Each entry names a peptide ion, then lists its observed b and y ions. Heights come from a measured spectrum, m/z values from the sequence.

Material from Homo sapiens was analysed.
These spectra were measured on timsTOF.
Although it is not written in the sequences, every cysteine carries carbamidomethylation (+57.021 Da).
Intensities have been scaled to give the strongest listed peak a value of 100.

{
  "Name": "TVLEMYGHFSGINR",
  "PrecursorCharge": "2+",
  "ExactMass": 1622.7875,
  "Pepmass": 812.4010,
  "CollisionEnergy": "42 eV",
  "masses": [289.162, 443.250, 574.291, 693.368, 830.427, 887.448, 1050.512, 1165.535, 1181.552],
  "heights": [98, 50, 27, 47, 68, 100, 77, 10, 39],
  "label": ["y2", "b4", "b5", "y6", "y7", "y8", "y9", "b10", "y10"]
}

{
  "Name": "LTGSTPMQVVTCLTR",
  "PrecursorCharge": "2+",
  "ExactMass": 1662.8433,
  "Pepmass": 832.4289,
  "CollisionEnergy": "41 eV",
  "masses": [359.193, 389.251, 460.240, 557.293, 650.329, 749.397, 816.392, 848.466, 976.524, 1204.618, 1275.607],
  "heights": [31, 81, 52, 70, 70, 30, 67, 58, 70, 100, 43],
  "label": ["b4", "y3", "b5", "b6", "y5", "y6", "b8", "y7", "y8", "y10", "b12"]
}

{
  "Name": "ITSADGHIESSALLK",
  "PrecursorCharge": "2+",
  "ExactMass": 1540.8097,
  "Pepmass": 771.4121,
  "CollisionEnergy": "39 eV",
  "masses": [260.197, 373.281, 488.235, 545.257, 682.315, 747.425, 795.400, 860.509, 1169.543, 1282.627, 1395.711],
  "heights": [44, 64, 56, 35, 48, 69, 100, 54, 44, 25, 38],
  "label": ["y2", "y3", "b5", "b6", "b7", "y7", "b8", "y8", "b12", "b13", "b14"]
}

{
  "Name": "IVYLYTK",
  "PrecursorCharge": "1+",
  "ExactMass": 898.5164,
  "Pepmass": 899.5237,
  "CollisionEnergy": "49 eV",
  "masses": [376.223, 411.224, 489.307, 524.308, 652.370, 687.371, 753.418],
  "heights": [80, 70, 44, 36, 57, 100, 37],
  "label": ["b3", "y3", "b4", "y4", "b5", "y5", "b6"]
}

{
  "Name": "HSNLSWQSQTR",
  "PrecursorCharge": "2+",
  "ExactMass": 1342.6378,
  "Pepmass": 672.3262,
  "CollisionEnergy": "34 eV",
  "masses": [225.098, 452.225, 539.257, 619.316, 805.395, 892.427, 1005.511, 1068.486, 1119.554],
  "heights": [77, 64, 47, 100, 100, 51, 53, 68, 39],
  "label": ["b2", "b4", "b5", "y5", "y6", "y7", "y8", "b9", "y9"]
}

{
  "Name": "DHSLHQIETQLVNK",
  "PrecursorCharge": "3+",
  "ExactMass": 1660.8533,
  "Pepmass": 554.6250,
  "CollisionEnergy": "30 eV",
  "masses": [253.093, 359.667, 360.224, 416.209, 416.232, 453.209, 531.254, 590.268, 595.283, 601.367, 605.333, 702.414, 718.327, 831.411, 831.457, 944.541],
  "heights": [100, 45, 50, 43, 79, 50, 48, 45, 67, 7, 79, 33, 48, 33, 51, 22],
  "label": ["b2", "b6²⁺", "y3", "b7²⁺", "y7²⁺", "b4", "b9²⁺", "b5", "b10²⁺", "y5", "y10²⁺", "y6", "b6", "b7", "y7", "y8"]
}

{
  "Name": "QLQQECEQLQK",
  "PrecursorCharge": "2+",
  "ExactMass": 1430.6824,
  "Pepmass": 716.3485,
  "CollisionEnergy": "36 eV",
  "masses": [370.208, 516.314, 645.357, 805.387, 934.430, 1044.442, 1062.488, 1190.547],
  "heights": [100, 52, 61, 78, 41, 21, 22, 35],
  "label": ["b3", "y4", "y5", "y6", "y7", "b8", "y8", "y9"]
}

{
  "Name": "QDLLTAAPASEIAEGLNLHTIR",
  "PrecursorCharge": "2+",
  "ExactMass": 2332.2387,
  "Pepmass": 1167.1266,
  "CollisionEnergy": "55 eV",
  "masses": [357.177, 389.251, 470.261, 642.346, 713.383, 753.437, 923.542, 968.505, 1123.622, 1236.706, 1281.668, 1365.749, 1410.711, 1620.870],
  "heights": [84, 100, 37, 99, 62, 34, 73, 51, 25, 86, 57, 62, 57, 42],
  "label": ["b3", "y3", "b4", "b6", "b7", "y6", "y8", "b10", "y10", "y11", "b13", "y12", "b14", "y15"]
}

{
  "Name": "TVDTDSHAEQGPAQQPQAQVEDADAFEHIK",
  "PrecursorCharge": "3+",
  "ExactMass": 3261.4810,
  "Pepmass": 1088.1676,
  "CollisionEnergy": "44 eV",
  "masses": [526.298, 532.225, 673.367, 701.336, 744.404, 756.316, 783.345, 849.410, 895.901, 913.439, 930.468, 956.396, 1044.983, 1045.495, 1061.514, 1084.454, 1141.476, 1174.537, 1202.536, 1565.683],
  "heights": [100, 11, 31, 74, 61, 33, 35, 50, 37, 52, 27, 37, 66, 5, 37, 10, 41, 29, 70, 6],
  "label": ["y4", "b5", "y5", "y12²⁺", "y6", "b7", "b15²⁺", "y15²⁺", "b17²⁺", "y16²⁺", "y8", "b9", "b20²⁺", "y9", "y19²⁺", "b10", "b11", "y10", "b23²⁺", "b15"]
}

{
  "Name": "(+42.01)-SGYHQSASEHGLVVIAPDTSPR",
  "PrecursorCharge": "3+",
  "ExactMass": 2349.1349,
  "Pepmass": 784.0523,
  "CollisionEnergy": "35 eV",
  "masses": [336.669, 460.251, 563.731, 575.278, 592.242, 615.252, 648.784, 672.331, 681.380, 698.318, 743.368, 747.852, 789.418, 804.394, 824.936, 839.913, 856.452, 868.452, 932.482, 945.953, 955.521, 1001.011, 1039.993, 1054.589, 1082.543, 1111.053, 1167.673, 1224.695, 1361.754],
  "heights": [29, 25, 15, 11, 21, 2, 12, 100, 18, 15, 74, 14, 12, 12, 18, 27, 63, 28, 12, 9, 48, 8, 13, 27, 21, 11, 9, 8, 9],
  "label": ["y6²⁺", "y4", "b10²⁺", "y5", "b11²⁺", "b5", "b12²⁺", "y6", "y13²⁺", "b13²⁺", "y7", "b14²⁺", "y15²⁺", "b15²⁺", "y16²⁺", "b16²⁺", "y8", "y17²⁺", "y18²⁺", "b18²⁺", "y9", "y19²⁺", "b20²⁺", "y10", "y20²⁺", "y21²⁺", "y11", "y12", "y13"]
}

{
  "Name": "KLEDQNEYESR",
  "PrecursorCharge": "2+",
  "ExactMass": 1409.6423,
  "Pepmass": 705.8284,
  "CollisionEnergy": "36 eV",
  "masses": [242.186, 262.151, 371.229, 486.256, 554.257, 614.314, 683.299, 728.357, 797.342, 857.400, 925.401, 1020.463, 1040.428, 1149.506, 1169.471, 1282.555],
  "heights": [36, 58, 23, 35, 100, 22, 37, 17, 44, 23, 34, 19, 39, 22, 37, 35],
  "label": ["b2", "y2", "b3", "b4", "y4", "b5", "y5", "b6", "y6", "b7", "y7", "b8", "y8", "b9", "y9", "y10"]
}

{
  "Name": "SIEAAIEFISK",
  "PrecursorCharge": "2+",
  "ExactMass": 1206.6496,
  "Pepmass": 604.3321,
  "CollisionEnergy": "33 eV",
  "masses": [330.166, 347.229, 401.203, 494.297, 585.324, 807.461, 878.498, 1007.541],
  "heights": [39, 68, 68, 65, 51, 51, 100, 30],
  "label": ["b3", "y3", "b4", "y4", "b6", "y7", "y8", "y9"]
}

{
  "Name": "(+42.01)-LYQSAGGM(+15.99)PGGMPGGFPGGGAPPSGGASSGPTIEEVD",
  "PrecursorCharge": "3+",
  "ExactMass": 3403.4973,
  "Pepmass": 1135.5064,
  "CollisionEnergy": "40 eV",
  "masses": [233.113, 362.156, 447.224, 491.198, 604.282, 605.293, 662.314, 802.383, 859.404, 946.436, 1033.468, 1104.505, 1161.527, 1218.548, 1305.580, 1499.686],
  "heights": [79, 40, 48, 100, 77, 24, 34, 53, 95, 58, 56, 31, 48, 45, 7, 45],
  "label": ["y2", "y3", "b3", "y4", "y5", "b5", "b6", "y7", "y8", "y9", "y10", "y11", "y12", "y13", "y14", "y16"]
}